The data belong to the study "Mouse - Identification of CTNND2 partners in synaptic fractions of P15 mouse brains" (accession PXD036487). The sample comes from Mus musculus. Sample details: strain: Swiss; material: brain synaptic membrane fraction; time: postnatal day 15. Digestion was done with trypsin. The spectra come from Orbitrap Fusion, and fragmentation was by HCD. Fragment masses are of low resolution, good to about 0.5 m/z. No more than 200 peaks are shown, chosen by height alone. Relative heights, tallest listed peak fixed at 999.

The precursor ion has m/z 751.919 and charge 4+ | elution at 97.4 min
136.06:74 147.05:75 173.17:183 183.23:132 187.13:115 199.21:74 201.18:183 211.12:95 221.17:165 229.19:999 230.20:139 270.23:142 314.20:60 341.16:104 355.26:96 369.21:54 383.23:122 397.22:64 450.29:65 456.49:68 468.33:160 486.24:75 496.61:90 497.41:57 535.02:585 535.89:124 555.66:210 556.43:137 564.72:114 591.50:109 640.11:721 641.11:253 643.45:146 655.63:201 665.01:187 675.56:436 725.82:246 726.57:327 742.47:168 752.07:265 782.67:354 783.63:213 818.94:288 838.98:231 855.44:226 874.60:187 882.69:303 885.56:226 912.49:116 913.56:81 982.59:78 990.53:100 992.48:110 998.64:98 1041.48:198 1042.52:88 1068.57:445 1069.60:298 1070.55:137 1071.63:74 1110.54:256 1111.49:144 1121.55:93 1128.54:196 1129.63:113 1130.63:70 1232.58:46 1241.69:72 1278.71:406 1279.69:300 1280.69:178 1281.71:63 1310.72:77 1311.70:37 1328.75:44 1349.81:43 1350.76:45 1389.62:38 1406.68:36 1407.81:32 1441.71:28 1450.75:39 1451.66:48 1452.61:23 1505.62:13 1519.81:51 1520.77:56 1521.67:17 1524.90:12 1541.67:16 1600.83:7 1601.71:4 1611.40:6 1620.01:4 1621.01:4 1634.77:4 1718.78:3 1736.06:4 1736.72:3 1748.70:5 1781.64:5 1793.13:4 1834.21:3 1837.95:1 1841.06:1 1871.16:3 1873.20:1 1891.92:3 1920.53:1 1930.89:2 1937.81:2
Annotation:
| m/z | ion |
|---|---|
| 147.05 | y1 |
| 486.24 | y8++ |
| 1068.57 | y9 |
| 535.02 | y9++ |
| 591.50 | y10++ |
| 1278.71 | y11 |
| 640.11 | y11++ |
| 1349.81 | y12 |
| 675.56 | y12++ |
| 1450.75 | y13 |
| 725.82 | y13++ |
| 782.67 | y14++ |
| 838.98 | y15++ |
| 882.69 | y16++ |
| 982.59 | y18++ |
| 655.63 | y18+++ |
| 855.44 | b8 |
| 1041.48 | b10 |
| 1128.54 | b11 |
| 564.72 | b11++ |
| 1241.69 | b12 |
| 1328.75 | b13 |
| 665.01 | b13++ |
| 1441.71 | b14 |
| 1110.54 | b11-H2O |
| 1310.72 | b13-H2O |
| 742.47 | y6 or b7 |
| 912.49 | b9 or b18++ |
| 1042.52 | b10 M+1 |
| 1069.60 | y9 M+1 |
| 1129.63 | b11 M+1 |
| 1279.69 | y11 M+1 |
| 1350.76 | y12 M+1 |
Leading candidate: GRVNLDSLGESISLLTAPLPQTIHMTLK
ID confidence: 0.99
Lower-ranked matches: n/a
Mods: none
Molecular formula: C132H226N36O41S
Calculated monoisotopic mass: 3003.6427 Da
Matched intensity: 49%
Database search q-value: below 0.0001
Protein: Guanylate cyclase soluble subunit alpha-2 (Gucy1a2, F8VQK3)
Order not fixed by the main ion series: G1-L8, G9-E10, Q21-L27